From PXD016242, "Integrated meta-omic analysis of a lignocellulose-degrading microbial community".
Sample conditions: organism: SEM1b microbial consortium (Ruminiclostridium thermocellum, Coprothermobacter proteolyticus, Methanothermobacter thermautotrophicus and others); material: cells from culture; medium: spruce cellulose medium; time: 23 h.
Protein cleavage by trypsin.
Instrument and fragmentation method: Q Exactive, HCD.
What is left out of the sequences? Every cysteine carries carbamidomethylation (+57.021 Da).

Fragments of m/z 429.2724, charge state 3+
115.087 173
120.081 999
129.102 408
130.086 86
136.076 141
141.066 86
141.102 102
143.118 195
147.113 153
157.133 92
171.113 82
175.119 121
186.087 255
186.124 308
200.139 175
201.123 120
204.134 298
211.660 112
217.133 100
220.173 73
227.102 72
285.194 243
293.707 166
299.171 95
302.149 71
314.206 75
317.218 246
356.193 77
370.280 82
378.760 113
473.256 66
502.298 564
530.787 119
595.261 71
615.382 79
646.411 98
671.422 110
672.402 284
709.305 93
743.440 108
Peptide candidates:
* KKIPFGIGQIGK (secure, 99%)
Elemental formula: C61H104N16O14
Monoisotopic mass: 1284.7918 Da
Share of listed intensity explained: 64%
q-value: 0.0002
Protein match: Glycine--tRNA ligase (glyQS, A3DF15)
Precursor neutral mass: 1284.795 Da
Identified fragments: 147.113 y1 +K, 204.134 y2 +G, 317.218 y3 +I, 502.298 y5 +GQ, 615.382 y6 +I, 672.402 y7 +G, 129.102 b2++ +KK, 370.280 b3 +I, 671.422 b6 +PFG, 130.086 y1-NH3, 186.124 y2-H2O, 143.118 int(GI-CO), 171.113 int(GI), 186.087 int(GQ), 299.171 int(IGQ), 302.149 int(PFG), 356.193 int(GIGQ), 120.081 imm. F